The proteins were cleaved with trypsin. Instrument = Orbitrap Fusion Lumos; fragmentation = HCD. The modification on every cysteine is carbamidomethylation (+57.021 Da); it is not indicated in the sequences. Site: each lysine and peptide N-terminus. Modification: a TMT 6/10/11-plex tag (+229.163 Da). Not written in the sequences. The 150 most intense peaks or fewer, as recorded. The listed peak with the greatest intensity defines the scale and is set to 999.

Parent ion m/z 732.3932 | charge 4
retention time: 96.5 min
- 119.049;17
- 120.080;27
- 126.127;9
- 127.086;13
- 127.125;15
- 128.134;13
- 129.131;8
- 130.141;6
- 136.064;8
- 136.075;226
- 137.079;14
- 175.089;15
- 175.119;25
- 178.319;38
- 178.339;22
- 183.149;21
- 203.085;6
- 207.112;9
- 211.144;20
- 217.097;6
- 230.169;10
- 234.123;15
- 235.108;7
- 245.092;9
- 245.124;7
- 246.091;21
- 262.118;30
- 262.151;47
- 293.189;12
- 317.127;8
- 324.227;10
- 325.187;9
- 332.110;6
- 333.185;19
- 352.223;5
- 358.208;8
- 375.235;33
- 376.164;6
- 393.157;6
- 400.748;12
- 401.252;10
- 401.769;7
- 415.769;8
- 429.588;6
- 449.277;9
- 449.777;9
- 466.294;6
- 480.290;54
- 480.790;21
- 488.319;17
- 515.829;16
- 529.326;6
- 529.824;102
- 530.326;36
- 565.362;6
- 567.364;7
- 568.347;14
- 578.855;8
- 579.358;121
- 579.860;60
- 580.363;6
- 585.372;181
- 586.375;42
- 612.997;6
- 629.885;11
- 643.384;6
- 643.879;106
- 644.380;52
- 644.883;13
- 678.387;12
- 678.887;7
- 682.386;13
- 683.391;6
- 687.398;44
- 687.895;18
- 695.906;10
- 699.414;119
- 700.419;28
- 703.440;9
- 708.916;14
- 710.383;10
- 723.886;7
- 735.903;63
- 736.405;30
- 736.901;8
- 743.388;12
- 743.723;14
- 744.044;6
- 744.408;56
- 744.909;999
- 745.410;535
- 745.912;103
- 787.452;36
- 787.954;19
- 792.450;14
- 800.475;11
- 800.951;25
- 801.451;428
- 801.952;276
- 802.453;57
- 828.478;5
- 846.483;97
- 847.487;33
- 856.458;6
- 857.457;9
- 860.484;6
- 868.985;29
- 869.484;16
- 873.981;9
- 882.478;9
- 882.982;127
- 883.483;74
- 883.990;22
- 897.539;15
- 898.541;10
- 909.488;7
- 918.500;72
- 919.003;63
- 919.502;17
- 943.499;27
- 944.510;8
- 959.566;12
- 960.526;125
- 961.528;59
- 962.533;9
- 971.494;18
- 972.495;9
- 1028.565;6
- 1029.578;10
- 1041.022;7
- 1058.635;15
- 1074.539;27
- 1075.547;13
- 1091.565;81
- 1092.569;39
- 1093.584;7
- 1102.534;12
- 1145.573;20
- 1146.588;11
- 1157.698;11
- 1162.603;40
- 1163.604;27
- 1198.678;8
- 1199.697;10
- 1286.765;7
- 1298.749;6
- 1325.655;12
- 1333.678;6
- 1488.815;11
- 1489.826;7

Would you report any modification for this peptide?
Nope.

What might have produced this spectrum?
KGWEVVESDLYAMNFNPIISR [99%]

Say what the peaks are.
175.119 → y1
262.151 → y2
375.235 → y3
488.319 → y4
585.372 → y5
293.189 → y5++
699.414 → y6
846.483 → y7
960.526 → y8
1091.565 → y9
1162.603 → y10
1325.655 → y11
415.769 → b3++
959.566 → b4
480.290 → b4++
1058.635 → b5
529.824 → b5++
1157.698 → b6
579.358 → b6++
643.879 → b7++
687.398 → b8++
1488.815 → b9
744.909 → b9++
801.451 → b10++
882.982 → b11++
918.500 → b12++
245.124 → y2-NH3
358.208 → y3-NH3
567.364 → y5-H2O
568.347 → y5-NH3
682.386 → y6-NH3
828.478 → y7-H2O
943.499 → y8-NH3
1074.539 → y9-NH3
1145.573 → y10-NH3
678.387 → b8-H2O++
735.903 → b9-H2O++
792.450 → b10-H2O++
873.981 → b11-H2O++
909.488 → b12-H2O++
175.089 → internal AM-CO
183.149 → internal PI-CO
203.085 → internal AM
207.112 → internal YA-CO
211.144 → internal PI
234.123 → internal NF-CO
235.108 → internal YA
246.091 → internal MN
262.118 → internal NF
317.127 → internal AMN
324.227 → internal PII
325.187 → internal NPI
332.110 → internal ESD
376.164 → internal NFN
393.157 → internal MNF
120.080 → immonium F
136.075 → immonium Y
230.169 → whole tag
126.127 → reporter
127.125 → reporter
128.134 → reporter
129.131 → reporter
130.141 → reporter
137.079 → immonium Y 13C
480.790 → b4++ 13C
530.326 → b5++ 13C
579.860 → b6++ 13C
580.363 → b6++ 13C2
586.375 → y5 13C
644.380 → b7++ 13C
644.883 → b7++ 13C2
678.887 → b8-H2O++ 13C
683.391 → y6-NH3 13C
687.895 → b8++ 13C
700.419 → y6 13C
736.405 → b9-H2O++ 13C
736.901 → b9-H2O++ 13C2
745.410 → b9++ 13C
745.912 → b9++ 13C2
801.952 → b10++ 13C
802.453 → b10++ 13C2
847.487 → y7 13C
883.483 → b11++ 13C
883.990 → b11++ 13C2
919.003 → b12++ 13C
919.502 → b12++ 13C2
944.510 → y8-NH3 13C
961.528 → y8 13C
962.533 → y8 13C2
1075.547 → y9-NH3 13C
1092.569 → y9 13C
1163.604 → y10 13C
1489.826 → b9 13C

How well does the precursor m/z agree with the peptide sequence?
That is an error of -0.9 ppm, since the calculated m/z is 732.3939.